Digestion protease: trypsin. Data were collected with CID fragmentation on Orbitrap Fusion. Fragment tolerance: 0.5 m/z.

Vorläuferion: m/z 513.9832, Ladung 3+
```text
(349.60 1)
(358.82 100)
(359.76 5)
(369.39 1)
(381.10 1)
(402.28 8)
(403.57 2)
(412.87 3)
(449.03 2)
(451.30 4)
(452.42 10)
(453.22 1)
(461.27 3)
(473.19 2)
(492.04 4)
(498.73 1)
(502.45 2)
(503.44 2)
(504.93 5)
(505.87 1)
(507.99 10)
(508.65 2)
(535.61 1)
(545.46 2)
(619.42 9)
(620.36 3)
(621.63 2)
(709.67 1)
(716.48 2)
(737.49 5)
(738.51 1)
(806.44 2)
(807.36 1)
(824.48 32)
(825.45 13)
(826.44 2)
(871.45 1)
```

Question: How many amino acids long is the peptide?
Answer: The peptide has 9 residues.

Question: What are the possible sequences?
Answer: (tmtpro)-TLFASPPAK(tmtpro)
P(correct): 98%

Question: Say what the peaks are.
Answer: y1+ = 451.30; y3+ = 619.42; y4+ = 716.48; y4++ = 358.82; y5++ = 402.28; b4+ = 737.49; b5+ = 824.48; b5++ = 412.87; b6++ = 461.27; b8++ = 545.46; b5-H2O+ = 806.44; b6-H2O++ = 452.42; precursor-H2O+++ = 507.99; y3+ isotope = 620.36; b4+ isotope = 738.51; b5-H2O+ isotope = 807.36; b5+ isotope = 825.45

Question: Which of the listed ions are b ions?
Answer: b4, b5, b6 and b8.

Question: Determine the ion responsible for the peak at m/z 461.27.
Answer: The annotation at m/z 461.27 is b6++, which stands for the first 6 residues (TLFASP), charge 2+.

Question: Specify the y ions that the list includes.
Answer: y1, y3, y4 and y5.

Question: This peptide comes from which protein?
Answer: Nuclear envelope pore membrane protein POM 121C (POM121C, A8CG34), residues 91 to 99.